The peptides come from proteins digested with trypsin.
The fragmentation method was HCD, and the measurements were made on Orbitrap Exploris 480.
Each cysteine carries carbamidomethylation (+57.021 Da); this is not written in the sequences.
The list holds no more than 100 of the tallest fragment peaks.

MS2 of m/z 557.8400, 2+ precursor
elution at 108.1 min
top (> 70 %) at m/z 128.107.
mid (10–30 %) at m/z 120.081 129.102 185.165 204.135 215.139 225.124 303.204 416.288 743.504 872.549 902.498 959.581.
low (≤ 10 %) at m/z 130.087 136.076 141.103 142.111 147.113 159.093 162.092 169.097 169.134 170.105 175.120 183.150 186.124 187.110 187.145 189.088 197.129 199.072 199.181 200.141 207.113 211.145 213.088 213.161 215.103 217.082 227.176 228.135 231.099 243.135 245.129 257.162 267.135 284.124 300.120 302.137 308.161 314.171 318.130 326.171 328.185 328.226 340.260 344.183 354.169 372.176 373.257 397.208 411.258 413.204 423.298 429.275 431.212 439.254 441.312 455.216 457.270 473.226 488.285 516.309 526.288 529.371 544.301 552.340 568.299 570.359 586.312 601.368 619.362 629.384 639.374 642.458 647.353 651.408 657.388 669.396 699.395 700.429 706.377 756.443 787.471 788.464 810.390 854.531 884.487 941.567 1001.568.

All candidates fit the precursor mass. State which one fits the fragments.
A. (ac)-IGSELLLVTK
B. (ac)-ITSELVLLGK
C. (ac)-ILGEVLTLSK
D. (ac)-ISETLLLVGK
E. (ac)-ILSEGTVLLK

(ac)-ISETLLLVGK, labeled D.

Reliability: 0.85
Fragment assignments: y1 +K 147.113, y2 +G 204.135, y3 +V 303.204, y4 +L 416.288, y5 +L 529.371, y6 +L 642.458, y7 +T 743.504, y8 +E 872.549, y9 +S 959.581, b2 +(ac)-IS 243.135, b3 +E 372.176, b4 +T 473.226, b5 +L 586.312, b6 +L 699.395, y1-H2O 129.102, y1-NH3 130.087, y2-H2O 186.124, y2-NH3 187.110, y8-H2O 854.531, y9-H2O 941.567, b2-H2O 225.124, b3-H2O 354.169, b4-H2O 455.216, b5-H2O 568.299, a1 128.107, a2 215.139, a3 344.183, int. LV-CO 185.165, int. SE-CO 189.088, int. SE-H2O 199.072, int. LL-CO 199.181, int. ET-H2O 213.088, int. LV 213.161, int. SE 217.082, int. LL 227.176, int. ET 231.099, int. SET-H2O 300.120, int. SET 318.130, int. TLL 328.226, int. LLL 340.260, int. SETL 431.212, int. TLLL 441.312, int. ETLL 457.270